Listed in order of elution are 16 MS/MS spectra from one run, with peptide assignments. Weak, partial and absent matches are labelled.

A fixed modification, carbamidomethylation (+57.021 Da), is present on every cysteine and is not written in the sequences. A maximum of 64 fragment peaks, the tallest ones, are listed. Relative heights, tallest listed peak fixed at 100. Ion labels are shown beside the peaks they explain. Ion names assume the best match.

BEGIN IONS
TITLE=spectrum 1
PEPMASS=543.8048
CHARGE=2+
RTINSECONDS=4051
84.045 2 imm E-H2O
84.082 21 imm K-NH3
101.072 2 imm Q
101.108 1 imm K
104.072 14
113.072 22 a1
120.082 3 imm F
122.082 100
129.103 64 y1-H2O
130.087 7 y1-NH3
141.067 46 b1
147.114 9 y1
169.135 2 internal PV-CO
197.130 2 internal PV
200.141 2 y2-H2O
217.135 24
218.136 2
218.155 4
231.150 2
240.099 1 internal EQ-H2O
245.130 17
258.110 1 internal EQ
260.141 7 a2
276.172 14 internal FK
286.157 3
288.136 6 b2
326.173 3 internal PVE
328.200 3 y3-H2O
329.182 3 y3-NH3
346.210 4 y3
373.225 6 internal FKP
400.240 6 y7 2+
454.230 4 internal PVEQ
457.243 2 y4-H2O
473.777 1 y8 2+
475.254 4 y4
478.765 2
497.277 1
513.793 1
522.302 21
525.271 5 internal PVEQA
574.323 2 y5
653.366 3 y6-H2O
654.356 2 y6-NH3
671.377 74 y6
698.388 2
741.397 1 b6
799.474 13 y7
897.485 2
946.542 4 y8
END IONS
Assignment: [Carbamyl]-PFKPVEQAK
Reliability: probable, 90%
Modifications: carbamylation on the N-terminus | Intensity explained: 65% | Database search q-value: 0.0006 | Neutral mass: 1085.595 Da | Order taken from the database: Q7-A8

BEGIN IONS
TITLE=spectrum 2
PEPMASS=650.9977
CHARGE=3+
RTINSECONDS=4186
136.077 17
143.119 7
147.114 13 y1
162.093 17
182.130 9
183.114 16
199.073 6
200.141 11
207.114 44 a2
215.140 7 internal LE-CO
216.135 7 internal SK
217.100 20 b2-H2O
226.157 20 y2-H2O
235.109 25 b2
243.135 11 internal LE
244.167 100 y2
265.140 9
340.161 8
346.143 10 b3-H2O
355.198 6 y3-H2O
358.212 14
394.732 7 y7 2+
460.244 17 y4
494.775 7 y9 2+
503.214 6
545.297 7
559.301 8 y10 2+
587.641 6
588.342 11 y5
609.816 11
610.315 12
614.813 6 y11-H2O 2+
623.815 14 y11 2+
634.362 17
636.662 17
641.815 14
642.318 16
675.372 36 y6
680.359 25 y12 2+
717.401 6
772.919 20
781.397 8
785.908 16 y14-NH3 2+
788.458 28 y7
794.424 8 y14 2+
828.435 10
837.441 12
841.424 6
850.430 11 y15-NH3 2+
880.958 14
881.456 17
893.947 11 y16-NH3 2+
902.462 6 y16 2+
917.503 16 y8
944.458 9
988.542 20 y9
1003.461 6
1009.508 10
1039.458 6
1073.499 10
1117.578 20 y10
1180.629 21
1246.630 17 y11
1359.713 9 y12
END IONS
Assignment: FSEGK[Carbamyl]LEEAELSKSEPK
Reliability: probable, 90%
Modifications: carbamylation on K5 | Intensity explained: 60% | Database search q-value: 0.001 | Neutral mass: 1949.971 Da | Order taken from the database: G4-K5, S14-E15

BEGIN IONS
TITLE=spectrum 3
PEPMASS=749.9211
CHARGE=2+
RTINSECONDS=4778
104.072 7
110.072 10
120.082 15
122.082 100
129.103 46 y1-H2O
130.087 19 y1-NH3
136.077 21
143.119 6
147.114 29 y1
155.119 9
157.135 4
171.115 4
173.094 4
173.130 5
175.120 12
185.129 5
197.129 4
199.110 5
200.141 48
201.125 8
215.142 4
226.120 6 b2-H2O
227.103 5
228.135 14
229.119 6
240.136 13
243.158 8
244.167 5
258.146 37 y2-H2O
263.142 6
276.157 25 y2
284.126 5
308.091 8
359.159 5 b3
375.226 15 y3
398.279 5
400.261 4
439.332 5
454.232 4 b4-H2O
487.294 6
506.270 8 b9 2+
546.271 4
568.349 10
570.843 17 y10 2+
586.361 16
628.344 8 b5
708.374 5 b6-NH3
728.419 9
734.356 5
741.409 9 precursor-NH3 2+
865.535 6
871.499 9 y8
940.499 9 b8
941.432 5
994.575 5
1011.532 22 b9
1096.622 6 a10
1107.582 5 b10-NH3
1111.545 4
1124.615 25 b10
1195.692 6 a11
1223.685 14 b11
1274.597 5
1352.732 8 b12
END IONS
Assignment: [Carbamyl]-SLDLRPTNALVEK
Reliability: favoured, 80%
Alternative assignments: none of these [outside chance, 20%]
Neutral mass: 1497.828 Da

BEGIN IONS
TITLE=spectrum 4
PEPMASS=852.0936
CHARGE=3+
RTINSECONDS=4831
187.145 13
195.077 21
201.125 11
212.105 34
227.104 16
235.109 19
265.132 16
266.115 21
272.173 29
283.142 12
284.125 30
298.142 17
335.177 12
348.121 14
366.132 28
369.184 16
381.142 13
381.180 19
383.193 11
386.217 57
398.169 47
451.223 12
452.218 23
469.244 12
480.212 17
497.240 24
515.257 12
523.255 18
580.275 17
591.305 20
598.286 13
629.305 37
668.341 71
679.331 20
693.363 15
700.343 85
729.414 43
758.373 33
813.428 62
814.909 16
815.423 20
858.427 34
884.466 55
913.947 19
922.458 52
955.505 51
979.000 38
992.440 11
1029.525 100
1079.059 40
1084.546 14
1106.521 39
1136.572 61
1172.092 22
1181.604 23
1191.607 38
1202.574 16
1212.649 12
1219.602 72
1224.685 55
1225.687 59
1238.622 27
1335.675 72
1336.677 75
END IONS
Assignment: no confident match
Neutral mass: 2553.259 Da

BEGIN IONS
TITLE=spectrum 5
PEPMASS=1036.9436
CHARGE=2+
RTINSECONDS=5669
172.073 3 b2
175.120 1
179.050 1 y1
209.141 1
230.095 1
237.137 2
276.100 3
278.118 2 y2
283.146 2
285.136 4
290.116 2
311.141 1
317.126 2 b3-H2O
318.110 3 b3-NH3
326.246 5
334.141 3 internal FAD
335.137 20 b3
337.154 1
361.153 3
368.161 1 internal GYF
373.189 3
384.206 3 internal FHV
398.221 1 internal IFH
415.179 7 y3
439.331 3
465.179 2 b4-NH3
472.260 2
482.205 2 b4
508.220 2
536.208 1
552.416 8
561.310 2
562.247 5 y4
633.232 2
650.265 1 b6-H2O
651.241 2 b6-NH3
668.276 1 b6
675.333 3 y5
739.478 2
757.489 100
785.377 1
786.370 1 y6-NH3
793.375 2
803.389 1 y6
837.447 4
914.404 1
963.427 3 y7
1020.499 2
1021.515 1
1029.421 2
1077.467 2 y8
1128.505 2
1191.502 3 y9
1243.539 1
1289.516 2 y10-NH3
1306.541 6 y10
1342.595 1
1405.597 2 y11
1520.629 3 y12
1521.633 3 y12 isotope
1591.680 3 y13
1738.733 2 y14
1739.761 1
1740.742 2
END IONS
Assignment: NGYFADVDNNCQIFHVC
Reliability: secure, 99%
Modifications: only the fixed ones | Intensity explained: 35% | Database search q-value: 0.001 | Neutral mass: 2071.873 Da | Order taken from the database: N1-G2

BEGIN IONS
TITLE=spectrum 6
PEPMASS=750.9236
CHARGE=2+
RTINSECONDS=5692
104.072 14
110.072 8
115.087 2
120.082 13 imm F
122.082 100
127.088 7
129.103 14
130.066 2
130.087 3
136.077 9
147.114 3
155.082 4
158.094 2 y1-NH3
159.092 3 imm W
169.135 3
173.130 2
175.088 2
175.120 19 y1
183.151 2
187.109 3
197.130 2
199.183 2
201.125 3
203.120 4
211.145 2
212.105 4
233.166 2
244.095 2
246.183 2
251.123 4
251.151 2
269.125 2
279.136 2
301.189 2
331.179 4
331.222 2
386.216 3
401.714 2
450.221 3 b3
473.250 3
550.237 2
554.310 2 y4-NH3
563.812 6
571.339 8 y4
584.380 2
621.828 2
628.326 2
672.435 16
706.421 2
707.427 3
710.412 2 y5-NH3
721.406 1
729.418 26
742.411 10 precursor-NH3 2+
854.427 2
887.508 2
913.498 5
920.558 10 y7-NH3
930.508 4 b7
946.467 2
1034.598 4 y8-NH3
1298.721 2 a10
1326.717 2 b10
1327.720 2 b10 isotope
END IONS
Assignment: [Carbamyl]-FMKNPLRPLWR
Reliability: outside chance, 25%
Alternative assignments: FMK[Carbamyl]NPLRPLWR [outside chance, 15%]; none of these [uncertain, 60%]
The peaks do not settle the modification site.
Neutral mass: 1499.833 Da

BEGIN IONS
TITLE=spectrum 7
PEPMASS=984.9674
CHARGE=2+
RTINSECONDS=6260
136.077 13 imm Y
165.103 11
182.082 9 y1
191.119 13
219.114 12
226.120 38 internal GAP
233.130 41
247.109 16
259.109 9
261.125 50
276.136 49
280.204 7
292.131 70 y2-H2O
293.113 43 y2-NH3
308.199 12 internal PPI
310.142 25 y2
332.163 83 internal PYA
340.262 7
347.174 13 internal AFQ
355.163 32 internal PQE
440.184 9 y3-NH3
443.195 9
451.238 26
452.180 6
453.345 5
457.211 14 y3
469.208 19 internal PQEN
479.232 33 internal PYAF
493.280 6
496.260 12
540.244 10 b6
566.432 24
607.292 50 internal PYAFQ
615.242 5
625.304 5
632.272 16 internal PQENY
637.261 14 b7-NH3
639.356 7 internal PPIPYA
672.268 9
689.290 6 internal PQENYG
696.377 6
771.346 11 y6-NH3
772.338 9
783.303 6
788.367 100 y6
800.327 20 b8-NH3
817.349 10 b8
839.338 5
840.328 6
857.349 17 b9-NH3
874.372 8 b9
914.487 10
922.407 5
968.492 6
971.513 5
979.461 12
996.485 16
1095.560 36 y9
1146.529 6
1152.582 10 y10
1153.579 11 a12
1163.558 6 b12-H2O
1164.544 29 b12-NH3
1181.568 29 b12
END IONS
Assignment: GGAPQENYGPPIPYAFQY
Reliability: probable, 90%
Modifications: none | Intensity explained: 66% | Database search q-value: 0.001 | Protein match: Cuticular protein, putative (8026846, B7PA48) | Protein positions: 19-36 | Neutral mass: 1967.920 Da | Order taken from the database: G1-E6, N7-Y8, P10-I12, P13-A15

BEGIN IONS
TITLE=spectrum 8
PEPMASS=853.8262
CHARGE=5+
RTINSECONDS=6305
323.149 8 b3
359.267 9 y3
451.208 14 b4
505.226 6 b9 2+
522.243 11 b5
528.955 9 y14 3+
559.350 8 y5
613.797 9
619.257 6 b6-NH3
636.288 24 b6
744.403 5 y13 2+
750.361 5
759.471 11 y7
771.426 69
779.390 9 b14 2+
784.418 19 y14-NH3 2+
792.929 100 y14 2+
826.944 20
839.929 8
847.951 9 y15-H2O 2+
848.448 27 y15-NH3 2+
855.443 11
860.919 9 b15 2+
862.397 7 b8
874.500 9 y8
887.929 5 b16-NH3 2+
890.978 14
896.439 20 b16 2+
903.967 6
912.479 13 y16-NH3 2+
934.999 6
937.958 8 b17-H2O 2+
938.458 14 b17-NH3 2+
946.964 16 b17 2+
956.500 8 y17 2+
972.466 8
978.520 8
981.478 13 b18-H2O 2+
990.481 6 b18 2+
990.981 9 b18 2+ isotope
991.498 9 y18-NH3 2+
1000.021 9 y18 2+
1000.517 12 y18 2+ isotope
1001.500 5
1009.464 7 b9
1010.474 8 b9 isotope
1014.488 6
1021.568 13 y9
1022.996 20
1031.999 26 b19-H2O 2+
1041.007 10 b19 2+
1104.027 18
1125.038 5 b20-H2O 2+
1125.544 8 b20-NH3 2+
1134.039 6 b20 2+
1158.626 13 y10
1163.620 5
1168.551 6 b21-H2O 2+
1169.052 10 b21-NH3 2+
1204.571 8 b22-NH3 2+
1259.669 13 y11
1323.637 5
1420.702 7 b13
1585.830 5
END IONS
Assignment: ANHQANPEFLNLAHYATSTWSAQQPGK[Carbamyl]THFDTVAEVLK
Reliability: probable, 85%
Alternative assignments: none of these [outside chance, 15%]
Modifications: carbamylation on K27 | Intensity explained: 72% | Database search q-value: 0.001 | Protein match: Salivary cystatin-L (IscW_ISCW018603, B7PKZ2) | Protein positions: 30-67 | Neutral mass: 4264.095 Da | Order taken from the database: A1-H3, P7-E8, L10-A13, A22-Q24, G26-K27, T32-V33, A34-E35, V36-K38

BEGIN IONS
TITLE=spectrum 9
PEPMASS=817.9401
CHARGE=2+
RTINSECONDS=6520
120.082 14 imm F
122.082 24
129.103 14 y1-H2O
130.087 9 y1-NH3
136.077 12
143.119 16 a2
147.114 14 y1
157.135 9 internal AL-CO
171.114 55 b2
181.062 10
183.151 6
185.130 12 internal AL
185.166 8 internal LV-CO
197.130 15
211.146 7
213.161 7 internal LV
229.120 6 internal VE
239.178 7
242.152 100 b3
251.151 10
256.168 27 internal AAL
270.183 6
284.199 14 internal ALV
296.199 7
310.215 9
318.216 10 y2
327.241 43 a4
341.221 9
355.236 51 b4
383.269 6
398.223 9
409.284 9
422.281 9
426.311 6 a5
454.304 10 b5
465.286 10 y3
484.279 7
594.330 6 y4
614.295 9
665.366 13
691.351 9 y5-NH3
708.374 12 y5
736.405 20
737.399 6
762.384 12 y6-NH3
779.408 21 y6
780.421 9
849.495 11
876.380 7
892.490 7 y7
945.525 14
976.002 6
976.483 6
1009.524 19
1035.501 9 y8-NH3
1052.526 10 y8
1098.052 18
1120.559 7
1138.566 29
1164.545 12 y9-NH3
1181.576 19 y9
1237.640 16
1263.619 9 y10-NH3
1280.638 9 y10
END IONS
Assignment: VAALVECIANEFK[Carbamyl]K
Reliability: probable, 90%
Modifications: carbamylation on K13 | Intensity explained: 62% | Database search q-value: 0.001 | Protein match: Putative conserved plasma membrane protein (A0A4D5RN48) | Protein positions: 126-139 | Neutral mass: 1633.866 Da | Order taken from the database: V1-A2

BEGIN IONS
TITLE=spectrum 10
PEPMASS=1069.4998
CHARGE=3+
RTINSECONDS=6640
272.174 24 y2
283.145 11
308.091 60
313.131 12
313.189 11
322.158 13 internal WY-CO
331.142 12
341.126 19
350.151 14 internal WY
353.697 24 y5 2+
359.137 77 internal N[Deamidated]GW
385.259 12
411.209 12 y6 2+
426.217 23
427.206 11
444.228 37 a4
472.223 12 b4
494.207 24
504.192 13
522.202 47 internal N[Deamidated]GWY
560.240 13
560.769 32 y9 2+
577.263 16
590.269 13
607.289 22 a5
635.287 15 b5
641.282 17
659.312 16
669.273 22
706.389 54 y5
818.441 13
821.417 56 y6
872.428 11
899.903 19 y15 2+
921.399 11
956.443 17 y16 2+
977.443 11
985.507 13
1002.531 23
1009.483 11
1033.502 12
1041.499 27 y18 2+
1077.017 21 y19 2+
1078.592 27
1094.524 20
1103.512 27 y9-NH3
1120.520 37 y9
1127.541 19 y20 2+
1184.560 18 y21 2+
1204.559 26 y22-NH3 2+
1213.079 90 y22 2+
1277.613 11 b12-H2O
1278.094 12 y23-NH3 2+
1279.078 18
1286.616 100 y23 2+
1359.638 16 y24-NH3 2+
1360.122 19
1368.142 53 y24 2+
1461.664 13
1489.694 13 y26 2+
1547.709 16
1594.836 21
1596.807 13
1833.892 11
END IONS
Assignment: IN[Deamidated]GWYFGNTAGLLGTYNNEPSDDFMRPR
Reliability: probable, 90%
Modifications: deamidation on N2 | Intensity explained: 62% | Protein match: Putative apolipophorin (A0A4D5RJ09) | Protein positions: 231-258 | Neutral mass: 3205.478 Da | Order taken from the database: I1-N2, G3-W4, G11-L12, G14-E19, P20-D22, F24-R26, P27-R28

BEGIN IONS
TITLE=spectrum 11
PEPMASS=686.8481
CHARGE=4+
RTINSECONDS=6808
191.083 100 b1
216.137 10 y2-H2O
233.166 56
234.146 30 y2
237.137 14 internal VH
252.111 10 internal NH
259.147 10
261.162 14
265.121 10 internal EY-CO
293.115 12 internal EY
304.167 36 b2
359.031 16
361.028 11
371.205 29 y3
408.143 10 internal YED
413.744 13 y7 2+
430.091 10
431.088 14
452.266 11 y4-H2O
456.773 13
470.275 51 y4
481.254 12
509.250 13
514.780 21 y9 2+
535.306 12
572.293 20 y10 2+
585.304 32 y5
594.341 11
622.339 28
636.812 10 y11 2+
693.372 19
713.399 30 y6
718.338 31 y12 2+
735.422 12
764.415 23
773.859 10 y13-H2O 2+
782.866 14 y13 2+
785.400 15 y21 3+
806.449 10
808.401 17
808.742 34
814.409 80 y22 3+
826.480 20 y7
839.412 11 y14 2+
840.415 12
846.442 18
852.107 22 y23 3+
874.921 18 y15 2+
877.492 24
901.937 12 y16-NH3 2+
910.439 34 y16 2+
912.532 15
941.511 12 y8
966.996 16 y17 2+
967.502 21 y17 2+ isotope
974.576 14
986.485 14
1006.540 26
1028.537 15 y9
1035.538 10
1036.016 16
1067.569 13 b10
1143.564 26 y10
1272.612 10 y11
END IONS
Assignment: [Carbamyl]-FISGLNHLAALEYEDSDIKDVHSK
Reliability: probable, 90%
Modifications: carbamylation on the N-terminus | Intensity explained: 63% | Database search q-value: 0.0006 | Neutral mass: 2743.363 Da | Order taken from the database: G4-H7, S23-K24

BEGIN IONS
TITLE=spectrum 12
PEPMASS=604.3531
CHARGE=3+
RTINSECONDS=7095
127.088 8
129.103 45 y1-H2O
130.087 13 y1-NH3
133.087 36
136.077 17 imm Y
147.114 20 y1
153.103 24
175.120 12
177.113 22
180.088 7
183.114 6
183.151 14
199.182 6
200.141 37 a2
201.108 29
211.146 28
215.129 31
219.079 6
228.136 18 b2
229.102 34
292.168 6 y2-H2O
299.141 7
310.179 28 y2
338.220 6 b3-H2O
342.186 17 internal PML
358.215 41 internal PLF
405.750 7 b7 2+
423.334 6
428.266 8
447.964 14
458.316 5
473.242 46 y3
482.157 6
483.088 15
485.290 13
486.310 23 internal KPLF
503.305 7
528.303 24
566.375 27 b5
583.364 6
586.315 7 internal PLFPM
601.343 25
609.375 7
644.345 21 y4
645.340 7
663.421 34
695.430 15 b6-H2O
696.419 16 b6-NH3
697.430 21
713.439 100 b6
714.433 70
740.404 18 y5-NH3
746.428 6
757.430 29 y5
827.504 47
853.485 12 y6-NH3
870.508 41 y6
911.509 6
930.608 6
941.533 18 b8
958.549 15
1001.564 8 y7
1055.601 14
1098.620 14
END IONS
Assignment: NLKPLFPMLLK[Carbamyl]YYK
Reliability: probable, 90%
Modifications: carbamylation on K11 | Intensity explained: 49% | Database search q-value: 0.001 | Neutral mass: 1810.037 Da | Order taken from the database: N1-L2, K3-L5

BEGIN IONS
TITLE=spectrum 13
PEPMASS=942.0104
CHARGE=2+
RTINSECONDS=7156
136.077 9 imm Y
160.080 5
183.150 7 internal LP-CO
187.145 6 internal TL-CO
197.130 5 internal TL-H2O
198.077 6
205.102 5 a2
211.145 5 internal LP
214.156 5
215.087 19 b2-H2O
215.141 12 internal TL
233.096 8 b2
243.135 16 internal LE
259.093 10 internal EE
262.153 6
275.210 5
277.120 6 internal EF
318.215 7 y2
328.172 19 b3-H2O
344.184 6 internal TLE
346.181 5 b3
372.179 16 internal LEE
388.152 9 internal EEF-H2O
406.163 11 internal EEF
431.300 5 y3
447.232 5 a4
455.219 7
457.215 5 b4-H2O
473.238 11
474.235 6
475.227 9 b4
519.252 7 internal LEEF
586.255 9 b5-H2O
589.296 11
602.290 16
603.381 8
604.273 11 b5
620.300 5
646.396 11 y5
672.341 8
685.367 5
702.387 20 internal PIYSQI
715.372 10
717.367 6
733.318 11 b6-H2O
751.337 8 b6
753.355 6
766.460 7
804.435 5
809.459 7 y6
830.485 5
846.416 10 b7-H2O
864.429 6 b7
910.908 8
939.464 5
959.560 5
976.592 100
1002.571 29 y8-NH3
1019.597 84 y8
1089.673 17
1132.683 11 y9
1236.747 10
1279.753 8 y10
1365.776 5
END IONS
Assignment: MTLEEFLPIYSQIK[Carbamyl]K
Reliability: probable, 90%
Modifications: carbamylation on K14 | Intensity explained: 60% | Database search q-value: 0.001 | Neutral mass: 1882.006 Da | Order taken from the database: M1-T2, P8-I9, S11-Q12, K14-K15

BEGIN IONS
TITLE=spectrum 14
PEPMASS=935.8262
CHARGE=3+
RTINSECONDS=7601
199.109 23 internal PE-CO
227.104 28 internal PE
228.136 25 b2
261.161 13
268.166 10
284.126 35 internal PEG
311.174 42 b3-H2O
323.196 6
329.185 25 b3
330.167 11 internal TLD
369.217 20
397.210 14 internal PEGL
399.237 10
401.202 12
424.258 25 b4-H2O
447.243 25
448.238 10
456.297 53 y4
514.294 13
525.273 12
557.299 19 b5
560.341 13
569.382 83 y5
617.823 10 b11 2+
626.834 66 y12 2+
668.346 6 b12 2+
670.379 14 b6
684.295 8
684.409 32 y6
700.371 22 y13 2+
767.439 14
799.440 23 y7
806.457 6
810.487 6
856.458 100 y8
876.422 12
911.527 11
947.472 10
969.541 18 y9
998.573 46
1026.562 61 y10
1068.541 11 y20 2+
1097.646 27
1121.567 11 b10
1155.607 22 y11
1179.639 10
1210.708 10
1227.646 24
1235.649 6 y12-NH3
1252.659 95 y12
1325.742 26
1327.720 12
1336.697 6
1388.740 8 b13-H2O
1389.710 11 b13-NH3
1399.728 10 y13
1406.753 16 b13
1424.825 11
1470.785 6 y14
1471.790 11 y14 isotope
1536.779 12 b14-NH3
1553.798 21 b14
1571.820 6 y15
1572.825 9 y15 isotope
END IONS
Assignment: [Carbamyl]-LATLDLAENHLTAFPEGLGDDLPALR
Reliability: probable, 90%
Modifications: carbamylation on the N-terminus | Intensity explained: 72% | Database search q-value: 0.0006 | Protein match: Secreted protein, putative (8033134, B7PY91) | Protein positions: 210-235 | Neutral mass: 2804.457 Da | Order taken from the database: L1-A2, L4-D5, A7-H10, P23-R26

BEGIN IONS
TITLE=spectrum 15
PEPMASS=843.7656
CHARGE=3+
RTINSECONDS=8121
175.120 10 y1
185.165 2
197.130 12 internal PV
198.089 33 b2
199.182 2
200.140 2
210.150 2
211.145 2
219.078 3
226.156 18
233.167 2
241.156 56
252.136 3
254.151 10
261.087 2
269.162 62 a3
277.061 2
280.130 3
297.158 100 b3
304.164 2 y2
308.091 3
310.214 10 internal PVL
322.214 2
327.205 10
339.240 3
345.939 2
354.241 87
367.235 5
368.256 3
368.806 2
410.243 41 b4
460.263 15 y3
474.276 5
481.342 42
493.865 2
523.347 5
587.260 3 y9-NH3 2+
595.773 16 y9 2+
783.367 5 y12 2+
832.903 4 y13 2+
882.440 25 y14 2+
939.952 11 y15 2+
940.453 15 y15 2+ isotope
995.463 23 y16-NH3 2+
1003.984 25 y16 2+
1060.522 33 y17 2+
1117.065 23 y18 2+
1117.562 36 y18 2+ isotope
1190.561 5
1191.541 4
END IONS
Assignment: [Carbamyl]-GPVLIQDVVFLDEMAHFDRER
Reliability: probable, 85%
Alternative assignments: none of these [outside chance, 15%]
Modifications: carbamylation on the N-terminus | Intensity explained: 64% | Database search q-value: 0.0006 | Protein match: Catalase (A0A4D5RXB2) | Protein positions: 26-46 | Neutral mass: 2528.275 Da | Order taken from the database: G1-P2, F10-D12, E13-D18

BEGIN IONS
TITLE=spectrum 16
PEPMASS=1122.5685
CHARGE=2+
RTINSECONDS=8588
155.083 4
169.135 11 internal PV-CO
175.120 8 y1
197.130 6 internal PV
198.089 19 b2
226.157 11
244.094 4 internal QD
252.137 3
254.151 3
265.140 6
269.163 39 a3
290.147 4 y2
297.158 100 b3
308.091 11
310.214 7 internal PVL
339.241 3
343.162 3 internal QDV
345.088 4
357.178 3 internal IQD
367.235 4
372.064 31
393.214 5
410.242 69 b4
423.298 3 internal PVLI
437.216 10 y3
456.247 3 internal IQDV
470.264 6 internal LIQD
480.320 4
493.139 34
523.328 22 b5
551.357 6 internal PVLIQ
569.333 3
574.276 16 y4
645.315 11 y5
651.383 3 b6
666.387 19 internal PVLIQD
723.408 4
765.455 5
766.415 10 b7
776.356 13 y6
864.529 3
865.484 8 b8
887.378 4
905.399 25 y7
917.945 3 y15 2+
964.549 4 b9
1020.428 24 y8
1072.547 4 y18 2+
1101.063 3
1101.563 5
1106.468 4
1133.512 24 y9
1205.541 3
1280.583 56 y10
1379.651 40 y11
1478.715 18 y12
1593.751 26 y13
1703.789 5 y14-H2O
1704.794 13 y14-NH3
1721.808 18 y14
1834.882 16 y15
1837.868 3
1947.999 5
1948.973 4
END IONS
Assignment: [Carbamyl]-GPVLIQDVVFLDEMAHFDR
Reliability: probable, 90%
Modifications: carbamylation on the N-terminus | Intensity explained: 80% | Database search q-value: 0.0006 | Protein match: Catalase (A0A4D5RXB2) | Protein positions: 26-44 | Neutral mass: 2243.122 Da | Order taken from the database: none

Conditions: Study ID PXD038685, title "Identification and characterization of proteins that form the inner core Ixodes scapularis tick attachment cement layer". The study's record names Ixodes scapularis and Oryctolagus cuniculus. The study identifies proteins forming the inner core layer of Ixodes scapularis attachment cement, aiming to find targets whose disruption would prevent tick feeding. Cement was isolated by laser-capture microdissection from cryosections of rabbit skin biopsies at sites where adult female ticks had been attached for 6 h or 24 h, and proteins were identified by LC-MS/MS, with unfed tick mouthparts used for comparison. Laser-captured cement from skin cryosections extracted in urea buffer, reduced (TCEP), alkylated (iodoacetamide), trypsin-digested in solution; nanoflow reversed-phase C18 LC-MS/MS on Easy NanoLC II with Q Exactive, searched against tick and rabbit proteins. Sample details: extract: urea protein extract, trypsin digest. Proteolytic enzyme: trypsin. The instrument used was Q Exactive HF.